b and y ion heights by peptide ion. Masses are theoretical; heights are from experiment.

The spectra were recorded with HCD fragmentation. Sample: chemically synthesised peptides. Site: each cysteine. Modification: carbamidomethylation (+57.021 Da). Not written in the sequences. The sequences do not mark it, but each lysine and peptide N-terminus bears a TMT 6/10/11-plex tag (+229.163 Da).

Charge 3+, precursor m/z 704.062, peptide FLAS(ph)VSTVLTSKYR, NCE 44
    175.119 <519> y1
    338.182 <110> y2
    348.224 <40> y3(2+)
    377.239 <999> b1
    490.323 <629> b2
    498.806 <90> y6(2+)
    548.340 <70> y7(2+)
    561.360 <410> b3
    598.864 <60> y8(2+)
    642.380 <120> y9(2+)
    695.440 <70> y3
    782.472 <120> y4
    883.520 <350> y5
    996.604 <330> y6
    1095.672 <170> y7
    1196.720 <100> y8
    1283.752 <250> y9

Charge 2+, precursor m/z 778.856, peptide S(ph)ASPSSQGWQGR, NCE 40
    175.119 <759> y1
    232.140 <330> y2
    360.199 <250> y3
    397.169 <420> b1
    468.206 <50> b2
    501.741 <60> y9(2+)
    546.278 <160> y4
    555.238 <110> b3
    603.300 <400> y5
    731.358 <190> y6
    818.390 <250> y7
    905.422 <180> y8
    1002.475 <999> y9
    1011.435 <60> b8
    1089.507 <440> y10
    1160.544 <390> y11

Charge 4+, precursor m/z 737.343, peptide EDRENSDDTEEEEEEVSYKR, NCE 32
    175.119 <130> y1
    315.674 <50> b3(2+)
    348.224 <20> y3(2+)
    359.213 <60> b1
    380.195 <40> b4(2+)
    391.740 <50> y4(2+)
    437.217 <50> b5(2+)
    441.274 <440> y5(2+)
    474.240 <120> b2
    480.733 <40> b6(2+)
    505.795 <290> y6(2+)
    538.246 <729> b7(2+)
    570.317 <220> y7(2+)
    595.760 <999> b8(2+)
    634.838 <240> y8(2+)
    646.284 <70> b9(2+)
    699.359 <210> y9(2+)
    710.805 <200> b10(2+)
    763.880 <290> y10(2+)
    775.326 <240> b11(2+)
    782.472 <50> y4
    825.044 <190> y18(3+)
    828.402 <160> y11(2+)
    839.848 <310> b12(2+)
    863.386 <100> y19(3+)
    878.926 <799> y12(2+)
    881.541 <20> y5
    904.369 <280> b13(2+)
    924.751 <190> b19(3+)
    936.439 <519> y13(2+)
    968.890 <280> b14(2+)
    993.953 <100> y14(2+)
    1033.411 <340> b15(2+)
    1037.469 <70> y15(2+)
    1082.946 <30> b16(2+)
    1094.490 <40> y16(2+)
    1159.011 <30> y17(2+)

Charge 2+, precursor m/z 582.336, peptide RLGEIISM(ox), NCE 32
    166.053 <539> y1
    253.085 <789> y2
    343.213 <549> b4(2+)
    386.271 <200> b1
    399.755 <619> b5(2+)
    456.297 <839> b6(2+)
    499.813 <999> b7(2+)
    685.419 <500> b4
    798.503 <639> b5
    911.588 <639> b6
    998.620 <260> b7

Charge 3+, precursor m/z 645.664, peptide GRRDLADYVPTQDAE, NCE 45
    148.060 <200> y1
    219.098 <60> y2
    300.201 <40> b3(2+)
    357.714 <40> b4(2+)
    414.256 <30> b5(2+)
    443.293 <20> b2
    449.775 <70> b6(2+)
    507.288 <999> b7(2+)
    588.820 <240> b8(2+)
    638.354 <80> b9(2+)

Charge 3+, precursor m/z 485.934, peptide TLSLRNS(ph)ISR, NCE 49
    175.119 <999> y1
    262.151 <220> y2
    331.218 <460> b1
    375.235 <110> y3
    400.763 <160> b5(2+)
    444.302 <480> b2
    457.785 <70> b6(2+)
    531.334 <549> b3
    541.284 <110> b7(2+)
    644.418 <60> b4